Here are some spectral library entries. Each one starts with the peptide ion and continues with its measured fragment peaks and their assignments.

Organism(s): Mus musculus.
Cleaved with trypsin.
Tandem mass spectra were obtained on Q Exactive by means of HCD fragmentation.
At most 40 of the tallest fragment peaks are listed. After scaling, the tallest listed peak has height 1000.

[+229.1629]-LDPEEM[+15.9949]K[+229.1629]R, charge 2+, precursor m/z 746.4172
156.123  38
158.118  160
173.150  53
175.119  120 "y1"
176.160  69
186.076  47
188.128  58
188.160  42
230.170  557 "cleaved tag"
315.259  103 "a1"
343.255  144 "b1"
372.733  52
373.197  86
376.276  50
386.297  40
431.275  77
458.282  1000 "b2"
485.780  677 "y6-CH4SO^2+"
517.779  72 "y6^2+"
520.324  42
530.352  73
601.417  42
615.415  56 "y3-CH4SO"
636.365  76
667.061  45
667.395  57
667.729  54
684.387  45
684.899  52
705.904  85
714.417  596 "prec-CH4SO^2+"
744.457  56 "y4-CH4SO"
813.414  48 "b5"
814.431  68
910.516  47
953.529  80
970.553  580 "y6-CH4SO"
1034.554  53 "y6"
1270.706  66
1273.706  46
Certainty: firm, 99%

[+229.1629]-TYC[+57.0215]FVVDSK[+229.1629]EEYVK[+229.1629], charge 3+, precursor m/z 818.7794
110.072  91
120.081  61 "imm. F"
124.087  265
136.076  122 "imm. Y"
175.157  113
188.160  145
230.170  1000 "cleaved tag"
239.095  52
248.181  83
281.051  68
287.192  90
299.062  257
301.244  51
303.224  74 "a1"
329.240  57
331.218  158 "b1"
359.029  119
376.276  471 "y1"
393.234  115
442.248  229
470.759  253
475.347  75 "y2"
494.282  80 "b2"
513.305  56
527.301  62
626.320  60 "a3"
638.408  113 "y3"
654.313  90 "b3"
670.896  325 "y7^2+"
703.382  58 "internal SK[+229.1629]EE"
732.415  150
767.449  57 "y4"
801.381  94 "b4"
896.497  60 "y5"
900.450  103 "b5"
909.465  65
999.519  51 "b6"
1114.543  129 "b7"
1149.107  80
1183.667  62
Certainty: firm, 99%

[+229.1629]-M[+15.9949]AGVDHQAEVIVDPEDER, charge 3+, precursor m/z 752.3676
101.072  115 "imm. Q"
102.055  81 "imm. E"
110.072  695 "imm. H"
175.119  354 "y1"
230.170  262 "cleaved tag"
266.125  82 "internal HQ"
304.162  756 "y2"
342.130  61 "internal DPE"
373.711  81
376.276  206
377.206  72 "b1"
382.716  84
396.713  146
405.227  226
414.716  139
419.188  71 "y3"
428.713  130 "b6^2+"
437.226  208
441.267  85 "b3-CH4SO"
451.739  80
460.744  330
478.745  71
492.743  266 "b7^2+"
496.262  120
496.763  126
504.336  61
528.261  168 "b8^2+"
540.333  97 "b4-CH4SO"
560.784  188
592.782  208 "b9^2+"
610.317  89
614.297  89
645.284  1000 "y5"
655.362  663 "b5-CH4SO"
678.297  77
719.360  224 "b5"
792.425  120 "b6-CH4SO"
835.418  76
856.419  77 "b6"
885.537  71
Certainty: firm, 99%